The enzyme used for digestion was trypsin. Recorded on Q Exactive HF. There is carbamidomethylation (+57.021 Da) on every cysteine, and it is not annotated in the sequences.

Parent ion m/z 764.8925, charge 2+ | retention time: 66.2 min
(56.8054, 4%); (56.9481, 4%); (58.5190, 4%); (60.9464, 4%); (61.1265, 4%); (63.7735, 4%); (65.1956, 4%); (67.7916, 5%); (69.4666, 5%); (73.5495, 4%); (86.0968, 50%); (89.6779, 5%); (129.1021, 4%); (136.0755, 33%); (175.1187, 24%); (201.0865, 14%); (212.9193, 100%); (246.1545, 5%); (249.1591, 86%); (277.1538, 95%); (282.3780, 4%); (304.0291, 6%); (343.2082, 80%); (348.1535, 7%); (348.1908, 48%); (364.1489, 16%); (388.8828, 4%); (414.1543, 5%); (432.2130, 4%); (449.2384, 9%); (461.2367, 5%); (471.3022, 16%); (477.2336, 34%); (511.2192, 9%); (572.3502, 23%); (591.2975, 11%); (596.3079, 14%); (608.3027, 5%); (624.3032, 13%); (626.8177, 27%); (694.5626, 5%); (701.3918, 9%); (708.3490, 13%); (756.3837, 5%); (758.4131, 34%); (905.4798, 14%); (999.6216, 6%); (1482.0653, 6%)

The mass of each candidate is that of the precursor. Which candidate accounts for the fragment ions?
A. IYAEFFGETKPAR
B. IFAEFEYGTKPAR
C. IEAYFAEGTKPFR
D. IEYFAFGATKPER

A

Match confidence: secure
Peak labels:
175.1187,y1 +R
246.1545,y2 +A
343.2082,y3 +P
471.3022,y4 +K
572.3502,y5 +T
701.3918,y6 +E
758.4131,y7 +G
905.4798,y8 +F
591.2975,y10(2+) +EF
626.8177,y11(2+) +A
708.3490,y12(2+) +Y
277.1538,b2 +IY
348.1908,b3 +A
477.2336,b4 +E
624.3032,b5 +F
249.1591,a2
449.2384,a4
596.3079,a5
756.3837,p-NH3(2+)
201.0865,internal AE
348.1535,internal AEF
364.1489,internal YAE
511.2192,internal YAEF
86.0968,imm(L/I)
136.0755,imm(Y)